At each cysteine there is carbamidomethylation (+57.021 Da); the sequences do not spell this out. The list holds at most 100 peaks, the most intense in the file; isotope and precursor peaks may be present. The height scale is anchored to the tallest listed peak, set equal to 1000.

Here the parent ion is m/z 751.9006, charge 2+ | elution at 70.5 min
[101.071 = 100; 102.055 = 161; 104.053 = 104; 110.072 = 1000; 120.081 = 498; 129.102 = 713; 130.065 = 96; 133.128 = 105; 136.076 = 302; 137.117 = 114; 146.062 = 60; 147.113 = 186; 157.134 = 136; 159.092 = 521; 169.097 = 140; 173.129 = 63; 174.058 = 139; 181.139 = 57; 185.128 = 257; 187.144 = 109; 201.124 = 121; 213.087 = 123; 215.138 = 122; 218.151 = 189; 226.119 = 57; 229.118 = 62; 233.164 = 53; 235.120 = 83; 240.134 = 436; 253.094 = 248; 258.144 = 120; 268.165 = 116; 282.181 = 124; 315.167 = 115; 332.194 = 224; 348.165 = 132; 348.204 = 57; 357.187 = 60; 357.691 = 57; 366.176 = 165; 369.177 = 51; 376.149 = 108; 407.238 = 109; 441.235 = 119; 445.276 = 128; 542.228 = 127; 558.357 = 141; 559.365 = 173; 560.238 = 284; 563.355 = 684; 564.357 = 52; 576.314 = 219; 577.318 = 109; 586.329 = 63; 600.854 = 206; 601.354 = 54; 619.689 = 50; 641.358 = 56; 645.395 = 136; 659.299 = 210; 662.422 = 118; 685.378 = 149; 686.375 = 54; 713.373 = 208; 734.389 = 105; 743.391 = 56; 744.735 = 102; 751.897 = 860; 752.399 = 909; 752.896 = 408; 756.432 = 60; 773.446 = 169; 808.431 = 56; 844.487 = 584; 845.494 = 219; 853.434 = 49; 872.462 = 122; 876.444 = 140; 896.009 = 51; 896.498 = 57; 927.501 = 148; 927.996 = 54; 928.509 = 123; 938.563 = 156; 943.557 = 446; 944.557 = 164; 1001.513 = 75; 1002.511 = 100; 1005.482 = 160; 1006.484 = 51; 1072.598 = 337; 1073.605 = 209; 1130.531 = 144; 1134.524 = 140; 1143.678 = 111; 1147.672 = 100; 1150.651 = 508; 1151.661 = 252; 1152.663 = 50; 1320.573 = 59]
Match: (+42.01)-MEKEVAQSLLNAK
Match probability: 99%
Not ruled out: n/a
Modified residues: acetylation on the N-terminus | Chemical formula: C64H111N17O22S | Share of listed intensity explained: 42% | Bonds covered: 12 of 12 | Protein match: Kinetochore protein Spc24 (SPC24, Q8NBT2) | Protein positions: 58-70 | Species: Homo sapiens | Neutral mass: 1501.787 Da | Order not shown by the fragments: none
Ions assigned: [(101.071, "immonium Q"), (102.055, "immonium E"), (104.053, "immonium M"), (129.102, "y1-18"), (146.062, "a1"), (147.113, "y1"), (174.058, "b1"), (201.124, "y2-17"), (218.151, "y2"), (315.167, "y3-17"), (332.194, "y3"), (445.276, "y4"), (542.228, "b4-18"), (558.357, "y5"), (560.238, "b4"), (600.854, "y11^2+"), (601.354, "y11^2+ iso1"), (645.395, "y6"), (659.299, "b5"), (743.391, "p-17^2+"), (751.897, "p^2+"), (752.399, "p^2+ iso1"), (752.896, "p^2+ iso2"), (756.432, "y7-17"), (773.446, "y7"), (844.487, "y8"), (845.494, "y8 iso1"), (943.557, "y9"), (944.557, "y9 iso1"), (1072.598, "y10"), (1073.605, "y10 iso1")]

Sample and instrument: Organism(s): Homo sapiens. Fragmentation was done with HCD.